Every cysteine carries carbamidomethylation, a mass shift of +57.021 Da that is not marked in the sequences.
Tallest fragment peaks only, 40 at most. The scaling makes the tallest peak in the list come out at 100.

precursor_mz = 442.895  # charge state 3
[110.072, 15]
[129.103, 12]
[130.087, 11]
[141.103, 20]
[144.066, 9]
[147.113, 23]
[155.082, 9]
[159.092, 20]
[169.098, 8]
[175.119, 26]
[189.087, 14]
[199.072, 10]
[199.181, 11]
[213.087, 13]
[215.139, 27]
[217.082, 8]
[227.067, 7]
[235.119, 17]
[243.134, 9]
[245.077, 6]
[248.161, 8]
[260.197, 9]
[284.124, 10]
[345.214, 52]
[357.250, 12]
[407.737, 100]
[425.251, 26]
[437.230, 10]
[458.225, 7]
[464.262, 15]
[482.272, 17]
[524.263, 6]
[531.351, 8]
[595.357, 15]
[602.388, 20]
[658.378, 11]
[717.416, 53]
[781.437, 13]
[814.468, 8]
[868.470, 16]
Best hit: IEDTSWIHPTK
Confidence in the match: confident
Modifications: none
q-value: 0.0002
Protein match: Alpha-glucosidase (susB, D8DXY7)
Protein positions: 301-311
Taxon: Segatella baroniae
Observed mass: 1325.663 Da
Residues the ladder does not order: I1-E2, D3-T4
Ions assigned:
H immonium: 110.072
y1-18: 129.103
y1-17: 130.087
y1: 147.113
W immonium: 159.092
a2: 215.139
b2: 243.134
y2: 248.161
y3: 345.214
int WIH: 437.230
y4-18: 464.262
y4: 482.272
int SWIH: 524.263
y5: 595.357
y6: 781.437
y7: 868.470
Probably co-isolated: APDASALLK, charge 2, m/z 443.26; its peaks: b2 169.098, y2 260.197, b3 284.124, y5 531.351, y6 602.388, y7 717.416, y8 814.468

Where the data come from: The analysed material came from Segatella baroniae B14. Sample details: strain: B14; material: cells; medium: M2-B. Protein cleavage by trypsin. Acquisition: HCD on Q Exactive HF.